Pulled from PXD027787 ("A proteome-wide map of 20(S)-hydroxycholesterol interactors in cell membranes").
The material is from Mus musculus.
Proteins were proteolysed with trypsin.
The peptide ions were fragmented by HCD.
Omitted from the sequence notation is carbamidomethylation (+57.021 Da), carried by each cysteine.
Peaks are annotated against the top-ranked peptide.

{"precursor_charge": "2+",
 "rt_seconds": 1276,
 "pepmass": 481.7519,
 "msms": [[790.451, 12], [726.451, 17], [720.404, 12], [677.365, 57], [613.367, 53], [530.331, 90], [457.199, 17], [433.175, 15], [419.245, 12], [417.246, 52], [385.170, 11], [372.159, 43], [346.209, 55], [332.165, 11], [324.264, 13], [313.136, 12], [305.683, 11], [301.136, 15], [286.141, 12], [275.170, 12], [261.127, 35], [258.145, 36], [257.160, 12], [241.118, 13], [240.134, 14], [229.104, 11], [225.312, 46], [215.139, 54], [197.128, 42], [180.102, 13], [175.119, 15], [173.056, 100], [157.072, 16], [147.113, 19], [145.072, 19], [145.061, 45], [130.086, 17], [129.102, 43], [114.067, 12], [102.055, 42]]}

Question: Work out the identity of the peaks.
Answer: y1+ +K = 147.113, y2+ +Q = 275.170, y3+ +A = 346.209, y4+ +A = 417.246, y5+ +I = 530.331, y6+ +M(ox) = 677.365, y7+ +I = 790.451, b1+ +(carb)-E = 173.056, b2+ +I = 286.141, b3+ +M(ox) = 433.175, y1-H2O+ = 129.102, y1-NH3+ = 130.086, y2-H2O+ = 257.160, y6-CH4SO+ = 613.367, y7-CH4SO+ = 726.451, a1+ = 145.061, a2+ = 258.145, int(IM(ox)) = 261.127, int(M(ox)IA) = 332.165, immonium E = 102.055

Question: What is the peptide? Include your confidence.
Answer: (carb)-EIM(ox)IAAQK
Confidence: highly likely

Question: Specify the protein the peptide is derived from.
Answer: Cytochrome c oxidase subunit 5B, mitochondrial (Cox5b, P19536), residues 49 to 56 (not unique: other genes encoding it, 1).

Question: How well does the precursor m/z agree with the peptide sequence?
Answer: The m/z calculates to 481.7524, so the error is -1.1 ppm.

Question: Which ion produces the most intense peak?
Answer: Ion: b1+. m/z: 173.056. Corresponds to the first residue (E), charge 1+.

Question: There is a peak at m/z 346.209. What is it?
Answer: The peak at m/z 346.209 is assigned to y3+, which represents the last 3 residues (AQK), charge 1+.